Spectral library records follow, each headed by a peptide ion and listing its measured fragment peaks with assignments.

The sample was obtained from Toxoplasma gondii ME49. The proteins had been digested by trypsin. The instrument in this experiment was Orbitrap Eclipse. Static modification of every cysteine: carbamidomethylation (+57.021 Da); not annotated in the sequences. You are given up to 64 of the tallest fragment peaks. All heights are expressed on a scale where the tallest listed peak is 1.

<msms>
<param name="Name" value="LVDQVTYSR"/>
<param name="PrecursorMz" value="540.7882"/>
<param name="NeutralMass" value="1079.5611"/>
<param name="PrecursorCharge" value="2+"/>
<mzs>868.417 185.165 86.096 526.263 625.331 753.391 804.411 213.160 967.482 136.076 249.160 244.094 736.363 425.216 851.385 175.119 328.186 343.163 850.406 505.263 368.195 201.124 917.498 763.405 345.211 84.081 129.102 110.071 456.244 766.400 298.142 277.156 604.334 262.150 862.457 179.621 101.071 426.199 84.044 147.114 162.742</mzs>
<intensities>1.000 0.570 0.292 0.274 0.234 0.226 0.156 0.153 0.128 0.121 0.112 0.080 0.064 0.061 0.049 0.049 0.046 0.043 0.035 0.034 0.032 0.030 0.027 0.026 0.026 0.026 0.025 0.024 0.021 0.021 0.019 0.019 0.019 0.019 0.019 0.017 0.017 0.017 0.017 0.017 0.016</intensities>
<label>"y7" "a2" "imm L/I" "y4" "y5" "y6" "" "b2" "y8" "imm Y" "" "int. DQ" "y6-NH3" "y3" "y7-NH3" "y1" "b3" "int. VDQ" "y7-H2O" "" "y6-H2O 2+" "int. VT" "" "" "" "" "" "" "b4" "" "" "" "" "y2" "" "" "imm Q" "y7-NH3 2+" "imm Q-NH3" "" ""</label>
</msms>
Posterior probability: 99%

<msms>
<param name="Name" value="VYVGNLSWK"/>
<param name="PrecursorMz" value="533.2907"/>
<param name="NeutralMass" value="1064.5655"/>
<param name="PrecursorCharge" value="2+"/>
<mzs>803.440 235.144 136.075 704.372 263.139 966.503 420.224 333.192 86.096 844.473 143.118 147.112 129.102 84.080 647.351 742.457 120.080 410.204 271.140 235.121 843.471 422.741 671.419 130.086 245.128 540.256 392.191 655.326 171.113 657.335 155.081 285.155 453.248 110.071 354.175 639.325 785.435 422.242 402.220 622.295 629.340 159.092 274.117 471.257 226.117 654.322 729.364 356.230 175.119 412.202 372.184 212.103 827.537 952.525 501.319 530.271 254.130 384.226 204.134 334.189 172.071 199.108 217.133 640.311</mzs>
<intensities>1.000 0.867 0.726 0.575 0.362 0.289 0.167 0.146 0.118 0.088 0.082 0.081 0.059 0.058 0.058 0.052 0.048 0.047 0.046 0.045 0.043 0.042 0.041 0.040 0.039 0.037 0.031 0.031 0.031 0.031 0.031 0.030 0.030 0.030 0.029 0.029 0.027 0.026 0.025 0.025 0.025 0.024 0.023 0.023 0.022 0.022 0.022 0.022 0.021 0.021 0.021 0.019 0.019 0.018 0.018 0.018 0.018 0.018 0.018 0.017 0.017 0.017 0.016 0.016</intensities>
<label>"y7" "a2" "imm Y" "y6" "b2" "y8" "y3" "y2" "imm L/I" "" "" "y1" "y1-H2O" "imm K-NH3" "y5" "" "" "" "int. VGN" "" "" "" "" "y1-NH3" "b2-H2O" "" "" "" "" "" "" "int. GNL" "" "" "" "" "y7-H2O" "" "y7 2+" "" "" "imm W" "int. SW" "" "" "" "" "" "" "" "int. GNLS" "" "" "" "" "" "" "int. VGNL" "" "" "int. GN" "" "" ""</label>
</msms>
Posterior probability: 99%

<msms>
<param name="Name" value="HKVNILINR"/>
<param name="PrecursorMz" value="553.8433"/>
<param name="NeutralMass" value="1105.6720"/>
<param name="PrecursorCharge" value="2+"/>
<mzs>841.526 110.071 784.400 129.102 742.456 969.616 175.119 266.161 637.330 921.452 84.080 305.137 485.315 461.232 347.218 858.452 102.055 84.044 86.096 365.235 248.149 285.134 515.330 169.060 186.088 171.113 89.909</mzs>
<intensities>1.000 0.912 0.496 0.383 0.351 0.349 0.252 0.246 0.188 0.183 0.159 0.158 0.157 0.138 0.113 0.113 0.110 0.109 0.090 0.089 0.082 0.075 0.070 0.067 0.063 0.063 0.059</intensities>
<label>"y7" "imm H" "" "" "y6" "y8" "y1" "b2" "" "" "imm K-NH3" "" "y8 2+" "" "b3-H2O" "" "" "" "imm L/I" "" "b2-H2O" "" "y4" "" "" "" ""</label>
</msms>
Posterior probability: 99%

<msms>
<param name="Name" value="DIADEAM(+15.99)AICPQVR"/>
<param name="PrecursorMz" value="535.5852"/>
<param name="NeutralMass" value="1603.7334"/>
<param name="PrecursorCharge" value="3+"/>
<mzs>659.330 201.123 499.300 244.166 792.363 843.448 772.414 791.359 229.119 699.402 129.102 677.337 315.203 181.499 676.334 575.289 175.119 444.244 774.352 628.365 500.312 330.113 605.222 316.115 615.261 226.155 120.081 773.359 681.391 300.157 215.139 990.484 905.450 186.124 157.134 762.301 926.487 147.113 330.169 187.071 400.255 133.043 219.080 102.055 183.113 610.362 833.329 136.076 904.448 187.144 185.129 387.147 887.436 217.081 201.089 199.181 348.122 261.090 548.203 290.118 581.307 482.269 642.304 653.395</mzs>
<intensities>1.000 0.976 0.604 0.508 0.431 0.367 0.306 0.301 0.291 0.201 0.195 0.193 0.189 0.154 0.151 0.146 0.129 0.124 0.108 0.101 0.100 0.100 0.095 0.089 0.085 0.083 0.077 0.076 0.074 0.074 0.073 0.072 0.071 0.071 0.068 0.067 0.065 0.065 0.065 0.063 0.062 0.060 0.057 0.056 0.055 0.054 0.054 0.053 0.053 0.053 0.052 0.052 0.051 0.050 0.049 0.049 0.049 0.047 0.045 0.044 0.043 0.043 0.042 0.042</intensities>
<label>"y5" "a2" "y4" "" "" "y7" "y6" "" "b2" "" "" "" "" "" "" "" "y1" "" "" "" "" "int. EAM(+15.99)-H2O" "" "int. ADE" "b6" "" "" "" "" "b3" "" "y8" "" "" "int. IA-CO" "b7" "y8-CH4SO" "" "y5 2+" "int. AD" "" "imm C(cam)" "int. AM(+15.99)" "imm E" "" "" "b8" "" "" "" "int. IA" "" "" "" "int. EA" "" "int. EAM(+15.99)" "" "" "int. AM(+15.99)A" "" "y4-NH3" "y5-NH3" ""</label>
</msms>
Posterior probability: 99%

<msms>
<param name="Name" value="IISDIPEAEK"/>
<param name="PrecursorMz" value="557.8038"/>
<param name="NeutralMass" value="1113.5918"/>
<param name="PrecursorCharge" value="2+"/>
<mzs>888.429 86.096 199.181 573.289 227.176 686.372 1001.512 427.183 801.399 347.193 298.141 227.103 316.151 429.236 548.798 555.277 129.102 742.325 201.123 870.417 613.284 120.081 175.119 314.208 147.113 898.413 276.156 110.071 157.134 136.075 84.081 629.240 983.496 953.470 84.044 411.225 130.086 199.108 476.238 702.346 492.256 661.326 872.474 500.196 540.270 203.067</mzs>
<intensities>1.000 0.655 0.648 0.498 0.177 0.171 0.124 0.080 0.070 0.068 0.060 0.051 0.036 0.033 0.031 0.031 0.028 0.026 0.026 0.026 0.025 0.022 0.022 0.021 0.021 0.021 0.020 0.020 0.019 0.019 0.017 0.017 0.017 0.016 0.014 0.014 0.014 0.013 0.012 0.011 0.011 0.011 0.011 0.011 0.010 0.010</intensities>
<label>"y8" "imm L/I" "a2" "y5" "b2" "y6" "y9" "int. PEAE" "y7" "y3" "int. PEA" "int. PE" "int. ISD" "b4" "prec-H2O 2+" "y5-H2O" "y1-H2O" "" "int. IS" "y8-H2O" "" "" "" "b3" "y1" "" "y2" "" "" "" "imm K-NH3" "" "y9-H2O" "" "imm E-H2O" "b4-H2O" "y1-NH3" "int. PE-CO" "y4" "" "y9-H2O 2+" "" "" "" "" "int. SD"</label>
</msms>
Posterior probability: 99%

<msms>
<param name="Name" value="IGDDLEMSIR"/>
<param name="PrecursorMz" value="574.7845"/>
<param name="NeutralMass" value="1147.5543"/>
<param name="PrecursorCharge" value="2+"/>
<mzs>1035.476 635.317 86.096 978.454 748.402 506.275 863.428 171.112 401.167 175.118 375.234 1017.467 286.139 288.082 143.117 110.071 136.075 181.519 355.161 373.171 201.123 120.080 129.102 486.255 183.112 617.307 530.211 826.350 147.112 288.204 173.056 233.165 565.782 358.162 383.154 883.394 214.118 512.196 1036.498 231.060 243.132 960.457 271.178 675.343 489.248 185.164 469.232 809.399 84.080 747.872 514.248 185.055</mzs>
<intensities>1.000 0.323 0.306 0.280 0.249 0.213 0.197 0.086 0.085 0.070 0.070 0.060 0.043 0.042 0.037 0.031 0.028 0.028 0.027 0.026 0.025 0.024 0.024 0.023 0.021 0.021 0.019 0.018 0.018 0.017 0.017 0.016 0.015 0.015 0.015 0.014 0.013 0.012 0.012 0.012 0.011 0.011 0.011 0.011 0.011 0.011 0.010 0.010 0.010 0.010 0.010 0.010</intensities>
<label>"y9" "y5" "imm L/I" "y8" "y6" "y4" "y7" "b2" "b4" "y1" "y3" "y9-H2O" "b3" "int. GDD" "a2" "" "" "" "" "a4" "int. SI" "" "" "a5" "int. SI-H2O" "y5-H2O" "" "" "" "y2" "int. GD" "" "prec-H2O 2+" "int. DLE" "b4-H2O" "" "" "" "" "int. DD" "int. LE" "" "y2-NH3" "" "y4-NH3" "" "" "" "" "" "b5" ""</label>
</msms>
Posterior probability: 99%